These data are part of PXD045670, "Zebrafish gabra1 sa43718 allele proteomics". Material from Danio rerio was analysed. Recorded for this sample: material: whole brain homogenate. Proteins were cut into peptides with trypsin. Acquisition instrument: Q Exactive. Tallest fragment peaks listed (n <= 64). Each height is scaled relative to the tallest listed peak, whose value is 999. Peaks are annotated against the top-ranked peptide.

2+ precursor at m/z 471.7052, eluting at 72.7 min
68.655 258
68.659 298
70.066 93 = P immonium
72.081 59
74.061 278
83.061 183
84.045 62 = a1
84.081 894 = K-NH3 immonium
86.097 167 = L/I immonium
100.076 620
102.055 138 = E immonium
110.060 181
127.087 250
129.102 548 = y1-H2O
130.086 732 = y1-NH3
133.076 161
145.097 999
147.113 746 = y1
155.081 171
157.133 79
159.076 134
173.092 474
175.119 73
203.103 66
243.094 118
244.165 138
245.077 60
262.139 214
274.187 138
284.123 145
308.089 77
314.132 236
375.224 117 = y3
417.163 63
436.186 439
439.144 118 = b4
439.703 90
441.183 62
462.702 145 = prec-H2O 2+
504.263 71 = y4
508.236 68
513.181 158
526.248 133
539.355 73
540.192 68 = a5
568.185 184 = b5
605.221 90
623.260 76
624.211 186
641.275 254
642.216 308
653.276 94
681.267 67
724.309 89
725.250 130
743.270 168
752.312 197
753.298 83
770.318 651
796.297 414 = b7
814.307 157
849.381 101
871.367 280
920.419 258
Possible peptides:
#1 [Gln->pyro-Glu]-QDPDEDIK	leaning, 80%
#2 [Gln->pyro-Glu]-QDPDEIDK	doubtful, 10%
Two adjacent residues could be the other way round.
Precursor neutral mass: 941.396 Da